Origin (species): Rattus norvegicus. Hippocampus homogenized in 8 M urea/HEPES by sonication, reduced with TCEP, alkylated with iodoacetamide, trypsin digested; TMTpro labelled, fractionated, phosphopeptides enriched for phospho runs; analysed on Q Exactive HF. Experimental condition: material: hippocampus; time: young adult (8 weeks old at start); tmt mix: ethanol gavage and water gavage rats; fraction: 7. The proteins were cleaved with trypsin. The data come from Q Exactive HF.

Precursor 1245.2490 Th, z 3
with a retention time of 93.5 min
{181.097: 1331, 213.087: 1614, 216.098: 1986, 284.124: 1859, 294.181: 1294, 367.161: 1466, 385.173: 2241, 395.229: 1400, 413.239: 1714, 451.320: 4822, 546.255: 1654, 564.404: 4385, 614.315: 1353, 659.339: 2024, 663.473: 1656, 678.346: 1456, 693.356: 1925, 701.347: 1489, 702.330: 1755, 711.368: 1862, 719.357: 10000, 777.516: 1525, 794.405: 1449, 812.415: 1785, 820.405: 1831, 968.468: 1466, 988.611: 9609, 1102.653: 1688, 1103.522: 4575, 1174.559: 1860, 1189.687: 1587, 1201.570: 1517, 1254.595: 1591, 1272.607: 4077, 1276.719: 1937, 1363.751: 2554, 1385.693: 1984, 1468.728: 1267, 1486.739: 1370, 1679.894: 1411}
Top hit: SPSGPATLTSSSQALTETQTGQDWQAPDATPTLTNSS (0.90)
PTMs: none | Formula: C155H245N43O64 | Precursor error: +0.4 ppm | Explained intensity: 56% | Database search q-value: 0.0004 | Protein match: Glycogen synthase kinase-3 alpha (Gsk3a, P18265)
What each peak is:
y7	719.357
y8	820.405
y11	1103.522
y12	1174.559
b8	711.368
b9	812.415
b13	1201.570
b14	1272.607
b15	1385.693
b16	1486.739
y7-H2O	701.347
y7-NH3	702.330
b8-H2O	693.356
b9-H2O	794.405
b11-H2O	968.468
b14-H2O	1254.595
b16-H2O	1468.728
internal-PD	213.087
internal-SQ	216.098
internal-APD	284.124
internal-PDAT	385.173
internal-TPTL	413.239
internal-PTLTNS	614.315